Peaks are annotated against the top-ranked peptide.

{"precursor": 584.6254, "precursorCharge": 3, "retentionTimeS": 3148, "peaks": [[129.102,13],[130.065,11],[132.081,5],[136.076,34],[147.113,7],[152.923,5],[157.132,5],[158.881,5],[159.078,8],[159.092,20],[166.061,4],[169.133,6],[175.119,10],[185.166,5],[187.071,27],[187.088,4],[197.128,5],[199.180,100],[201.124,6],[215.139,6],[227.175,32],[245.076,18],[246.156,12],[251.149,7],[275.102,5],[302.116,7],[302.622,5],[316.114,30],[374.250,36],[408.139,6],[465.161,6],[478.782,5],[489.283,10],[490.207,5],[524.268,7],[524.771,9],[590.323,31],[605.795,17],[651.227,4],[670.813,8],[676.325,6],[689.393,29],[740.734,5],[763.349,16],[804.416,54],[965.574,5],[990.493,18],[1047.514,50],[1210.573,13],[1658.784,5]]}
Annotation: y1+ 147.113, y3+ 374.250, y4+ 489.283, y5+ 590.323, y6+ 689.393, y7+ 804.416, y8+ 990.493, y9+ 1047.514, y9++ 524.268, y10+ 1210.573, y10++ 605.795, y13++ 763.349, b2+ 227.175, y1-H2O+ 129.102, a2+ 199.180, internal AD-CO 159.078, internal AD 187.071, internal VT 201.124, internal DE 245.076, internal ADE 316.114, internal DEY 408.139, internal DEYG 465.161, Imm-Y 136.076, Imm-W 159.092, y9++ iso1 524.771
ID: LLADEYGWDVTDARK (almost certain)
Modifications: none | Intensity explained: 80% | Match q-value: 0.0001 | Organism: Aspergillus brasiliensis | Observed mass: 1750.854 Da

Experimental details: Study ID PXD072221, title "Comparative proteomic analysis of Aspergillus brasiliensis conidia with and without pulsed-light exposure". The sample material stems from Aspergillus brasiliensis CBS 101740. The sample: strain: CBS 101740; material: conidia; treatment: untreated control; dose: 0 J/cm2. Proteins were subjected to digestion with trypsin. Instrument | Q Exactive HF.